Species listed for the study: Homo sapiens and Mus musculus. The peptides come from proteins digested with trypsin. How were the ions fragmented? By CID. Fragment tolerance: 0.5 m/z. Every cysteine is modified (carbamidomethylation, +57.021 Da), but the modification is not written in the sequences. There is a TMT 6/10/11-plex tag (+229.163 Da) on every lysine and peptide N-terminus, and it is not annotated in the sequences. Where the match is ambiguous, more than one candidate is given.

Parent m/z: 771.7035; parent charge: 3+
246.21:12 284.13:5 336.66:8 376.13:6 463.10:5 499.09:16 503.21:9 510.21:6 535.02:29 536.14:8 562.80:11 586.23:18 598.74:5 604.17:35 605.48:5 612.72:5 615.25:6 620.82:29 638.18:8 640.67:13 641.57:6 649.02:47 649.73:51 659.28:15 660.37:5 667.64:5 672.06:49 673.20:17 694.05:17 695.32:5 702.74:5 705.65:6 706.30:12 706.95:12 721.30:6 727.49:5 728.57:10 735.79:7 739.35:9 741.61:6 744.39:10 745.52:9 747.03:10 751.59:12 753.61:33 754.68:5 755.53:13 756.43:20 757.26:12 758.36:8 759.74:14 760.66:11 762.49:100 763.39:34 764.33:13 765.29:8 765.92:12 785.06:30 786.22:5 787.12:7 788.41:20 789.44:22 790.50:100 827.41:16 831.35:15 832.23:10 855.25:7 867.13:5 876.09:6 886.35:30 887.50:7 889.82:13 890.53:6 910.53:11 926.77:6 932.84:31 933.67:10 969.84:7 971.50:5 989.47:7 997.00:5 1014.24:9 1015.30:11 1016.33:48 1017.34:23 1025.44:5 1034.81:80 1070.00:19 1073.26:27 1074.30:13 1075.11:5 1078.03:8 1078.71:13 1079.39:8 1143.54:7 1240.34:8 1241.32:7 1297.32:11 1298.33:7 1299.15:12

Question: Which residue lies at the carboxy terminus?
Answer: R (arginine).

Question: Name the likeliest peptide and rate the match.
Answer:
#1 SWTWPEGPEQTLHCEAR, probability 0.99

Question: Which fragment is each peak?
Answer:
  246.21 y2
  535.02 y4
  672.06 y5
  336.66 y5++
  785.06 y6
  886.35 y7
  1014.24 y8
  1143.54 y9
  1240.34 y10
  620.82 y10++
  1297.32 y11
  649.73 y11++
  762.49 y13++
  855.25 y14++
  503.21 b2
  604.17 b3
  1016.33 b6
  1073.26 b7
  889.82 b13++
  969.84 b14++
  1034.81 b15++
  1070.00 b16++
  586.23 b3-H2O or b8++
  765.92 p-H2O+++
  536.14 y4 13C
  673.20 y5 13C
  786.22 y6 13C
  887.50 y7 13C
  1017.34 b6 13C
  1074.30 b7 13C
  1241.32 y10 13C
  1298.33 y11 13C

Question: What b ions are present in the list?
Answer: b2, b3, b6, b7, b13, b14, b15 and b16.

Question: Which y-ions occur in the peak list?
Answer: y2, y4, y5, y6, y7, y8, y9, y10, y11, y13 and y14.